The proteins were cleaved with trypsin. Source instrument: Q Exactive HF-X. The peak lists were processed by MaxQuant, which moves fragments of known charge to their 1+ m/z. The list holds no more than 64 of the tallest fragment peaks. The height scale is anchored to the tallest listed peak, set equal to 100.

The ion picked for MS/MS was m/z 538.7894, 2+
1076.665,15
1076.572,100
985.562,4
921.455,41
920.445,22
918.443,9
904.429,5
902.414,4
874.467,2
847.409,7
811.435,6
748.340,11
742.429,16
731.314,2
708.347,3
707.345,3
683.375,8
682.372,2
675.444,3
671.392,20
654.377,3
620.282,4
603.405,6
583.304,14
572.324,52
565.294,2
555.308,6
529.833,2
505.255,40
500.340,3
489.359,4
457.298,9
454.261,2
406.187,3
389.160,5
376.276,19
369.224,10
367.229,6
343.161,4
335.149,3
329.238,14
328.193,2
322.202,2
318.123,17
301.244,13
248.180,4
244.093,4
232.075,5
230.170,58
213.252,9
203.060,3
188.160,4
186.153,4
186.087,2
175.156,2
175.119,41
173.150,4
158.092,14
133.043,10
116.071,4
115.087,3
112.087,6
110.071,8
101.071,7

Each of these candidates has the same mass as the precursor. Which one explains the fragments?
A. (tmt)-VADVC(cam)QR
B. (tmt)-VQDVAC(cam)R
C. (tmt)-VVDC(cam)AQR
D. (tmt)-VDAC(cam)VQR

Answer: B, (tmt)-VQDVAC(cam)R. How many b and y ions does each candidate match? 3 for A, 11 for B, 3 for C and 3 for D.

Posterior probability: 0.99
Peak identities: y1 at 175.119, y2 at 335.149, y3 at 406.187, y4 at 505.255, y5 at 620.282, y6 at 748.340, b1 at 329.238, b2 at 457.298, b3 at 572.324, b4 at 671.392, b5 at 742.429, y1-NH3 at 158.092, y2-NH3 at 318.123, y3-NH3 at 389.160, y6-NH3 at 731.314, a1 at 301.244, precursor at 1076.572, internal QDV at 343.161, imm(Q) at 101.071, imm(R-NH3) at 112.087, imm(C(cam)) at 133.043, intact tag at 230.170